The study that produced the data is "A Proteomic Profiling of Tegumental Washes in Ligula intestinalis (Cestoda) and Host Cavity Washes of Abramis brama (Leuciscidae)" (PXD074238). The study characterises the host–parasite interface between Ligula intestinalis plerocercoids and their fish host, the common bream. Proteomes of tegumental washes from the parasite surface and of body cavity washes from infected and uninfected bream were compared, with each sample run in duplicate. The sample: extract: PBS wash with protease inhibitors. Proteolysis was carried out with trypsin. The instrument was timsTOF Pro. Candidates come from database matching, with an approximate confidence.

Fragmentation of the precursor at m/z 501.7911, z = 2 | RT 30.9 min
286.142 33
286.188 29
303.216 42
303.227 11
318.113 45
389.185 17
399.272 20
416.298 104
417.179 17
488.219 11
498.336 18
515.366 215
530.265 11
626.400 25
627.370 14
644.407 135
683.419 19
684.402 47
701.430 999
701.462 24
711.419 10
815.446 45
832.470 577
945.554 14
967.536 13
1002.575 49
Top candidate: MAVEGVLKR 0.55 / MAVGEVLKR 0.40
These differ by one swap of neighbours.
Precursor neutral mass: 1001.568 Da
Fragment ions for the leading candidate:
internal-VEG 286.142
y2-NH3 286.188
y2 303.216
y3-NH3 399.272
y3 416.298
b5 488.219
y4-NH3 498.336
y4 515.366
y6-H2O 683.419
y6-NH3 684.402
y6 701.430
parent 1002.575